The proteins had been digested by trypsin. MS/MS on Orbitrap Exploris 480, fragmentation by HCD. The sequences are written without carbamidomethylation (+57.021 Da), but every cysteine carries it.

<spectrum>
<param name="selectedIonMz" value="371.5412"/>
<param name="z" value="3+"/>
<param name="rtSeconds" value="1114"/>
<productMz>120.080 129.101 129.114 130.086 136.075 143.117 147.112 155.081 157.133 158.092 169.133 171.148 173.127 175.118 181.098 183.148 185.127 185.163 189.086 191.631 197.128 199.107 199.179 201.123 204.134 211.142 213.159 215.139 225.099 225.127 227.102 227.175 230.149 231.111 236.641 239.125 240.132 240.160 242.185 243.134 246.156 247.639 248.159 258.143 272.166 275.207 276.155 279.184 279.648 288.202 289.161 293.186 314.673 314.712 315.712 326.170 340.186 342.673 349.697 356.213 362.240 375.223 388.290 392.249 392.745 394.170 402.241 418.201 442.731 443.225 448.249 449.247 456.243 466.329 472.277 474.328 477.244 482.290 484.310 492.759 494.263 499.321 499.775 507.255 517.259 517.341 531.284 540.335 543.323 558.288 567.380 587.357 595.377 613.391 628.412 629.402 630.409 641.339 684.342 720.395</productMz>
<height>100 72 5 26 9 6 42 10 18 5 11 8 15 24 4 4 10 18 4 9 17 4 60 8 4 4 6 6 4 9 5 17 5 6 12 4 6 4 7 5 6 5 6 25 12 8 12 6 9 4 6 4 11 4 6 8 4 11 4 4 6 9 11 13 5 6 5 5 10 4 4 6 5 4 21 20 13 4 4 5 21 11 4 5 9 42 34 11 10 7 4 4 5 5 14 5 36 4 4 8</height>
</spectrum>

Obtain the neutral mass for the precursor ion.
Neutral mass: 1111.602 Da; formula: (m/z − 1.00728) × 3.

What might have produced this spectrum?
#1 KLDHFPVEK - secure

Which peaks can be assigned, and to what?
120.08 = F immonium, 129.10 = y1-H2O, 130.09 = y1-NH3, 147.11 = y1, 236.64 = y4^2+, 239.13 = b4-NH3^2+, 242.19 = b2, 247.64 = b4^2+, 258.14 = y2-H2O, 276.16 = y2, 326.17 = internal PVE, 340.19 = b3-NH3, 375.22 = y3, 472.28 = y4, 477.24 = b4-NH3, 492.76 = y8^2+, 641.34 = b5

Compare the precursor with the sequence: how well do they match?
Taking 371.5415 as the calculated m/z, the error equals -0.7 ppm.